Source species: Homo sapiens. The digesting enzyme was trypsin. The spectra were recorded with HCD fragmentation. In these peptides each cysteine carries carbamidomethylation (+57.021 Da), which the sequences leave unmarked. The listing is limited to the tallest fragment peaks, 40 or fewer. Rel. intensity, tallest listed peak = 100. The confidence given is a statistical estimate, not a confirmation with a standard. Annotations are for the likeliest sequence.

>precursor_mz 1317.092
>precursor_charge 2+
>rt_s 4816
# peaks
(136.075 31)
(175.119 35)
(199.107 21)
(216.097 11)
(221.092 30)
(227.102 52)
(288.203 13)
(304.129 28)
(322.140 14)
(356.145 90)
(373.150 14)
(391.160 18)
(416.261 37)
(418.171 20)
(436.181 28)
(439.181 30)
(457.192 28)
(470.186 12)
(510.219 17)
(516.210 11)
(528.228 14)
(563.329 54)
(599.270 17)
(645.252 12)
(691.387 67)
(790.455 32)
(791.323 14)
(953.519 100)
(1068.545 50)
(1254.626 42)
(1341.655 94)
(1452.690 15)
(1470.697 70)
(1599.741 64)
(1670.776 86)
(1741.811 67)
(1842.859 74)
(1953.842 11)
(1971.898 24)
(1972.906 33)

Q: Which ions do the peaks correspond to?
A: {"y(1) +R": 175.119, "y(2) +L": 288.203, "y(3) +Q": 416.261, "y(4) +F": 563.329, "y(5) +Q": 691.387, "y(6) +V": 790.455, "y(7) +Y": 953.519, "y(8) +D": 1068.545, "y(9) +W": 1254.626, "y(10) +S": 1341.655, "y(11) +E": 1470.697, "y(12) +E": 1599.741, "y(13) +A": 1670.776, "y(14) +A": 1741.811, "y(15) +T": 1842.859, "y(16) +E": 1971.898, "b(2) +YG": 221.092, "b(3) +T": 322.140, "b(4) +N": 436.181, "b(7) +PEE": 791.323, "y(11)-H2O": 1452.690, "b(3)-H2O": 304.129, "b(4)-H2O": 418.171, "b(5)-NH3": 516.210, "b(6)-NH3": 645.252, "int PE-CO": 199.107, "int TN": 216.097, "int PE": 227.102, "int PEE": 356.145, "int PEET": 457.192, "int NPEE": 470.186, "int PEETA": 528.228, "int PEETAA": 599.270, "immonium Y": 136.075, "y(16) isotope": 1972.906}

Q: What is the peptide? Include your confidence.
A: YGTNPEETAAEESWDYVQFQLR (99%)